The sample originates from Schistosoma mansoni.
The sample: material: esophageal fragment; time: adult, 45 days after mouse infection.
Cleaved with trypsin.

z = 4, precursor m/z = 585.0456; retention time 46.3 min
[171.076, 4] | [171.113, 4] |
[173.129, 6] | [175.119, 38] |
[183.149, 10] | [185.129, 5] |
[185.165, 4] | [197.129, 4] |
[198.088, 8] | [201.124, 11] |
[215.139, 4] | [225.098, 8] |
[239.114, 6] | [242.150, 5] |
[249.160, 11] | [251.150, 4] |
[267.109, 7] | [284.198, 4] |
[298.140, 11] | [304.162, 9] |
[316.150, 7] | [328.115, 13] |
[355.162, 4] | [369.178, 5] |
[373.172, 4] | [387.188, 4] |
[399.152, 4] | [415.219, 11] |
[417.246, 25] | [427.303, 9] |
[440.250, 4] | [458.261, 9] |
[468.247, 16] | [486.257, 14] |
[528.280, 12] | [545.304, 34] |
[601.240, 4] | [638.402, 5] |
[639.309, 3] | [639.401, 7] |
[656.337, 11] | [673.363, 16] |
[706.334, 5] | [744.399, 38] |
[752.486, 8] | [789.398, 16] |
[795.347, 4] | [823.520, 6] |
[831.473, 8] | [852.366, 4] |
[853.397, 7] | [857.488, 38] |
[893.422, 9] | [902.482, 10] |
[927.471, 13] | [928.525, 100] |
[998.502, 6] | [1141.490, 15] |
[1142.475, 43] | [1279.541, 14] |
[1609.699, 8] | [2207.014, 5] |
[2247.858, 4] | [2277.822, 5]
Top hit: QSIETHSNFDHIALAQQLER (prob. 90%)
Modified residues: none
Monoisotopic mass: 2336.1509 Da
Mass error: +1.0 ppm
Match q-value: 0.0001
Precursor neutral mass: 2336.153 Da
Order not shown by the fragments: Q1-I12
Peaks accounted for:
173.129 SI-CO internal
175.119 y1
185.129 IA internal
198.088 b2-H2O
201.124 SI internal
225.098 HS internal
239.114 TH internal
242.150 QL internal
251.150 HI internal
304.162 y2
417.246 y3
528.280 y4-NH3
545.304 y4
656.337 y5-NH3
673.363 y5
744.399 y6
857.488 y7
928.525 y8
1141.490 b10-H2O
1142.475 b10-NH3
1279.541 b11-NH3